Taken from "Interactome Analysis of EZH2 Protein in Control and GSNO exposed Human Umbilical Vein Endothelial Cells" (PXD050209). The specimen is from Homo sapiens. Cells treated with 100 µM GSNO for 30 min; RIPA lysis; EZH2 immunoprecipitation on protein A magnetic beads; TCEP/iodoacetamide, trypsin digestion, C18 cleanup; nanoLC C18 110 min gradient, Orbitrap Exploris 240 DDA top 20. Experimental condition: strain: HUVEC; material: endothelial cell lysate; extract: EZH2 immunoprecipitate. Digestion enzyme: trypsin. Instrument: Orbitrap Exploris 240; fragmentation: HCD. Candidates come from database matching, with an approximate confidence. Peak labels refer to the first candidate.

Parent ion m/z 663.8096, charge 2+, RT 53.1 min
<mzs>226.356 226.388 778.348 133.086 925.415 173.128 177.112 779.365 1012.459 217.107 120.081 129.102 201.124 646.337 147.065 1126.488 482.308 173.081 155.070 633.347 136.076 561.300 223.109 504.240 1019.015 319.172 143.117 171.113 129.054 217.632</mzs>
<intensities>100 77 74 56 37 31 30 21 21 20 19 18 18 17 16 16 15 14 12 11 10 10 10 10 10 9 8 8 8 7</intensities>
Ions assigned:
319.172: y3 +GSR
561.300: y5 +LE
778.348: y8 +GGC
925.415: y9 +F
1012.459: y10 +S
1126.488: y11 +N
201.124: b2 +SL
173.128: a2
120.081: imm(F)
Candidates:
1) SLNSFGGCLEGSR 99%
PTMs: none; Formula: C54H87N17O20S; Theoretical neutral mass: 1325.6034 Da; Share of listed intensity explained: 33%; Bonds covered: 6 of 12; Protein: Keratin, type II cytoskeletal 78 (KRT78, Q8N1N4); Organism: Homo sapiens; Stretches of unproven order: S1-L2, G6-C8, L9-E10, G11-R13